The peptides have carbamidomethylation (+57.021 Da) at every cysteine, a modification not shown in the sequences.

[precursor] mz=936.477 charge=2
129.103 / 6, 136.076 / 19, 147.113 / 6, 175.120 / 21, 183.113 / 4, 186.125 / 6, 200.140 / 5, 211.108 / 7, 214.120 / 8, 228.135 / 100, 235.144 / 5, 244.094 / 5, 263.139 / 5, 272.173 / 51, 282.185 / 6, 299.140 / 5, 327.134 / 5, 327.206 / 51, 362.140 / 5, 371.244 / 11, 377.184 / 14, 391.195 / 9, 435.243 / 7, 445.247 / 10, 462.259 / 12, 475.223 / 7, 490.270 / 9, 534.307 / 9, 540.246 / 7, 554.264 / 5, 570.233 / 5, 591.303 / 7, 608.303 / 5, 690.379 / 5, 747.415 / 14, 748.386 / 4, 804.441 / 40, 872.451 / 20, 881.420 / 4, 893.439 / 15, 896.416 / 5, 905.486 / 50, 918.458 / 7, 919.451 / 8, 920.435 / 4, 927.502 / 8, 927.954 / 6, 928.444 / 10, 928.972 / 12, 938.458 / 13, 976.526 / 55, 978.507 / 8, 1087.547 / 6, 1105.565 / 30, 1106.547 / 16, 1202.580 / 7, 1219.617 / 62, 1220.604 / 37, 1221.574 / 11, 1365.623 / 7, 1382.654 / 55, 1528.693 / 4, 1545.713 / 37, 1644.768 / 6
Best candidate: INVYYNEATGGK[+27.9949]YVPR
Assignment confidence: very likely
Also possible: none close
Modified residues: formylation on K12; Formula: C85H126N22O26; Calculated monoisotopic mass: 1870.9214 Da; Matched intensity: 71%; Cleavages seen: 13 of 15; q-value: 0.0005; Order not fixed by the main ion series: I1-N2, G11-K12
Assignments: 175.12 = y1, 272.17 = y2, 371.24 = y3, 534.31 = y4, 747.42 = y6, 804.44 = y7, 905.49 = y8, 976.53 = y9, 1105.57 = y10, 1219.62 = y11, 1382.65 = y12, 1545.71 = y13, 228.14 = b2, 327.21 = b3, 490.27 = b4, 896.42 = b7, 1087.55 = y10-H2O, 1202.58 = y11-NH3, 1528.69 = y13-NH3, 211.11 = b2-NH3, 200.14 = a2, 927.95 = precursor-NH3++, 186.13 = int(NV-CO), 214.12 = int(NV), 235.14 = int(VY-CO), 244.09 = int(NE), 263.14 = int(VY), 299.14 = int(YY-CO), 327.13 = int(YY), 377.18 = int(NVY), 540.25 = int(NVYY), 136.08 = imm Y

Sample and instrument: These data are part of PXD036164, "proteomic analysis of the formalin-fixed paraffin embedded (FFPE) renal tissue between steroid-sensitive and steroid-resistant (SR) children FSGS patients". The sample is from Homo sapiens. Sample details: material: kidney biopsy, formalin-fixed paraffin-embedded; clinical group: focal segmental glomerulosclerosis (children). For digestion, trypsin was used. MS2 spectra: HCD, acquired on Q Exactive HF.